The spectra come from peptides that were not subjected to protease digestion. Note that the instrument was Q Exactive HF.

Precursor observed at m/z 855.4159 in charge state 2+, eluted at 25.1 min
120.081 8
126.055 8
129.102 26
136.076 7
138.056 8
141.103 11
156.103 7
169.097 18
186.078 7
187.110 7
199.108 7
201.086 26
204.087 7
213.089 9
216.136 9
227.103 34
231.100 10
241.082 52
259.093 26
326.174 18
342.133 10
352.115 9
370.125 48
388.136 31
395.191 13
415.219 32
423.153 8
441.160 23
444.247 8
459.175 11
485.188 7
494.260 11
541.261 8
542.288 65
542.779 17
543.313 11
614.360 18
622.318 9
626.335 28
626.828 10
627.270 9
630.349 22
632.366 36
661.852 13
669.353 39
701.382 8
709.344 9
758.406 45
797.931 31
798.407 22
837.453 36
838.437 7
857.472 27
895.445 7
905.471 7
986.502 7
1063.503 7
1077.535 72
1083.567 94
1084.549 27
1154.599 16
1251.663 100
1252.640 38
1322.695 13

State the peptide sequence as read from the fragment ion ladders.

At charge 2+, a precursor m/z of 855.4159 gives a neutral mass of 1708.817 Da.

y series, C-terminal residue first, counted from water plus a proton (19.018):
y 415.219: +396.201 = unidentified residues
y 543.313: +128.094 = K
y 630.349: +87.036 = S
y 701.382: +71.033 = A
y 758.406: +57.024 = G
y 857.472: +99.066 = V
y 986.502: +129.030 = E
y 1083.567: +97.065 = P
y 1154.599: +71.032 = A
y 1251.663: +97.064 = P
y 1322.695: +71.032 = A
Going from the last y ion to the whole peptide (MH+): 387.13 = unidentified residues

We read the b series from the N-terminus, starting from a proton (1.007):
b2 259.093: +258.086 = perhaps E + E
b3 388.136: +129.043 = E
b4 459.175: +71.039 = A
b6 627.270: +168.095 = a gap that fits A + P (order open)

The steps fix {258.086}EAPAPEVGASK{396.201}, where a mass stands for residues that they leave open.

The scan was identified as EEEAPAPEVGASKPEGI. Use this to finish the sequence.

EE accounts for the 258.086 gap (calc. 258.085).
PEGI accounts for the 396.201 gap (calc. 396.201).
Peptide mass: 1708.816 Da (calculated).

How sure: 0.99
Fragment assignments:
415.219 y4+
543.313 y5+
630.349 y6+
701.382 y7+
758.406 y8+
857.472 y9+
986.502 y10+
1083.567 y11+
542.288 y11++
1154.599 y12+
1251.663 y13+
626.335 y13++
1322.695 y14+
661.852 y14++
259.093 b2+
388.136 b3+
459.175 b4+
627.270 b6+
241.082 b2-H2O+
370.125 b3-H2O+
441.160 b4-H2O+
231.100 a2+
141.103 internal-AP-CO
169.097 internal-AP
199.108 internal-PE-CO
201.086 internal-EA
216.136 internal-SK
227.103 internal-PE
326.174 internal-PEV
395.191 internal-PAPE
494.260 internal-PAPEV
541.261 internal-PEVGAS